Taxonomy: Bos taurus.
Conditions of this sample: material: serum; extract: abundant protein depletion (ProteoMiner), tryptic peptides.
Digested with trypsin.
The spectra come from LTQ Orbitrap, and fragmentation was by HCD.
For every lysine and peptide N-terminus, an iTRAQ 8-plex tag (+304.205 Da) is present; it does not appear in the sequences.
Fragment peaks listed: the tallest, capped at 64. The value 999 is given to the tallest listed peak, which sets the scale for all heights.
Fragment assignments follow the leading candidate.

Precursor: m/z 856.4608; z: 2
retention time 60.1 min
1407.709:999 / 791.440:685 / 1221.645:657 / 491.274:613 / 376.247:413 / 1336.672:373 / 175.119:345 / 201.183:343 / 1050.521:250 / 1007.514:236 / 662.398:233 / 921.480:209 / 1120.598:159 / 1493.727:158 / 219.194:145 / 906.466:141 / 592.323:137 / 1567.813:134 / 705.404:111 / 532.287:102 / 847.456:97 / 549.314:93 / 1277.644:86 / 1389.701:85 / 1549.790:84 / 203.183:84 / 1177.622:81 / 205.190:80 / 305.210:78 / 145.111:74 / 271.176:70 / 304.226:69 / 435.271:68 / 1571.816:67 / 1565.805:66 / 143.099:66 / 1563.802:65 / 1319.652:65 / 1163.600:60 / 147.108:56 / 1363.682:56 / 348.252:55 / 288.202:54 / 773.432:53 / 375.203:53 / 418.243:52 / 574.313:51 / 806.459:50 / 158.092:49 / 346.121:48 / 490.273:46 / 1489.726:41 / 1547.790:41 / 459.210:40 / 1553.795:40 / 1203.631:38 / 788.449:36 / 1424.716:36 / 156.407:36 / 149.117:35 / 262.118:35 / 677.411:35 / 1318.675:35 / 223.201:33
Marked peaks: 175.119 [y1 +R] | 288.202 [y2 +L] | 435.271 [y3 +F] | 549.314 [y4 +N] | 662.398 [y5 +I] | 791.440 [y6 +E] | 906.466 [y7 +D] | 1007.514 [y8 +T] | 1120.598 [y9 +L] | 1221.645 [y10 +T] | 1336.672 [y11 +D] | 376.247 [b1 +A] | 491.274 [b2 +D] | 592.323 [b3 +T] | 705.404 [b4 +L] | 806.459 [b5 +T] | 921.480 [b6 +D] | 1050.521 [b7 +E] | 1163.600 [b8 +I] | 1277.644 [b9 +N] | 1424.716 [b10 +F] | 158.092 [y1-NH3] | 271.176 [y2-NH3] | 418.243 [y3-NH3] | 532.287 [y4-NH3] | 773.432 [y6-H2O] | 1203.631 [y10-H2O] | 1319.652 [y11-NH3] | 574.313 [b3-H2O] | 788.449 [b5-H2O] | 348.252 [a1] | 677.411 [a4] | 847.456 [prec-H2O++] | 262.118 [internal NF] | 346.121 [internal TDE] | 375.203 [internal INF] | 459.210 [internal LTDE] | 305.210 [tag ion]
Matches:
1) ADTLTDEINFLR 99%
Mods: only the fixed ones
Theoretical neutral mass: 1710.9095 Da
Matched intensity: 66%
Backbone bonds with an ion: 11 of 11
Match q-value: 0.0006
Measured neutral mass: 1710.907 Da
Residues whose order the peaks leave open: none